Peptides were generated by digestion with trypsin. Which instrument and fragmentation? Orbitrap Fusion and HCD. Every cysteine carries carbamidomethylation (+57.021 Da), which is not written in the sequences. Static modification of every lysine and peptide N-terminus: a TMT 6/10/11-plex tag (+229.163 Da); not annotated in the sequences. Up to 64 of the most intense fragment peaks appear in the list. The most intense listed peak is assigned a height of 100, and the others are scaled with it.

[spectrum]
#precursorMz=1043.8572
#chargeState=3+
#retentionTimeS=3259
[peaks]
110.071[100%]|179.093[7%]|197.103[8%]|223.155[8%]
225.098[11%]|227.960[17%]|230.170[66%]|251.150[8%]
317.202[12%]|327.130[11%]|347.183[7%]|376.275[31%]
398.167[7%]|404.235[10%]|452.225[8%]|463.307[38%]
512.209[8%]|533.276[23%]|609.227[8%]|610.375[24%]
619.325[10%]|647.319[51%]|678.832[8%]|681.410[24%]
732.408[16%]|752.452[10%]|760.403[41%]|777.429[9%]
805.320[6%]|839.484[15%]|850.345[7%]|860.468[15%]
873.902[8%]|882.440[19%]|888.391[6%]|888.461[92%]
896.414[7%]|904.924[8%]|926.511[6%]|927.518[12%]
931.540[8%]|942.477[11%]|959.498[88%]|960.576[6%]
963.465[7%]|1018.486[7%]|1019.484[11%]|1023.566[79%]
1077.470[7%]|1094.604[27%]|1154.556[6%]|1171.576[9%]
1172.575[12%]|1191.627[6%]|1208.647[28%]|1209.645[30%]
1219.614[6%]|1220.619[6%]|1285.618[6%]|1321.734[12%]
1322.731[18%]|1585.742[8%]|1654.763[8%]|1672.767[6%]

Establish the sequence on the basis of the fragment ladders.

Precursor m/z 1043.8572, charge 3+, neutral mass 3128.550 Da.

The y series is read from the C-terminus and starts from water plus a proton (19.018):
y1 376.275: +357.257 = K(+229.16)
y2 463.307: +87.032 = S
y3 610.375: +147.068 = F
y4 681.410: +71.035 = A
y5 752.452: +71.042 = A
y6 839.484: +87.032 = S
y7 926.511: +87.027 = S
y8 1023.566: +97.055 = P
y9 1094.604: +71.038 = A
y10 1208.647: +114.043 = N
y11 1321.734: +113.087 = L/I
Gap from the last y ion to MH+: 1807.82 = an unread stretch

In the b series, reading runs from the N-terminus and begins at a proton (1.007):
b1 317.202: +316.195 = S with the terminal +229.16
b2 404.235: +87.033 = S
b3 533.276: +129.041 = E
b4 647.319: +114.043 = N
b5 760.403: +113.084 = L/I
b6 888.461: +128.058 = Q
b7 959.498: +71.037 = A
b9 1171.576: +212.078 = a mass that would fit D + P
b10 1285.618: +114.042 = N

The complement of y 1321.734 lies 523.21 from b 1285.618: an unread stretch

These steps get as far as SSENLQA[212.078 Da]N[523.21 Da]LNAPSSAAFSK, leaving the gaps open. L = Leu or Ile.

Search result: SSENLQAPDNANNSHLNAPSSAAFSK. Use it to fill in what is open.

212.078: PD, 212.080 by calculation
523.21: ANNSH, 523.214 by calculation
The whole peptide comes to 3128.553 Da, against 3128.550 measured.

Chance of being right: 0.99
Annotation: y1 = 376.275, y2 = 463.307, y3 = 610.375, y4 = 681.410, y5 = 752.452, y6 = 839.484, y7 = 926.511, y8 = 1023.566, y9 = 1094.604, y10 = 1208.647, y11 = 1321.734, b1 = 317.202, b2 = 404.235, b3 = 533.276, b4 = 647.319, b5 = 760.403, b6 = 888.461, b7 = 959.498, b9 = 1171.576, b10 = 1285.618, b15++ = 904.924, b17++ = 1018.486, y2-H2O++ = 223.155, y10-NH3 = 1191.627, b7-NH3 = 942.477, b9-NH3 = 1154.556, b14-NH3 = 1654.763, b15-NH3++ = 896.414, a4 = 619.325, a5 = 732.408, a6 = 860.468, internal-SH-CO = 197.103, internal-SH = 225.098, internal-HL = 251.150, internal-PDN = 327.130, internal-APDN = 398.167, internal-NSHL = 452.225, internal-PDNAN = 512.209, imm. H = 110.071, whole tag = 230.170, b9 isotope = 1172.575, y10 isotope = 1209.645, y11 isotope = 1322.731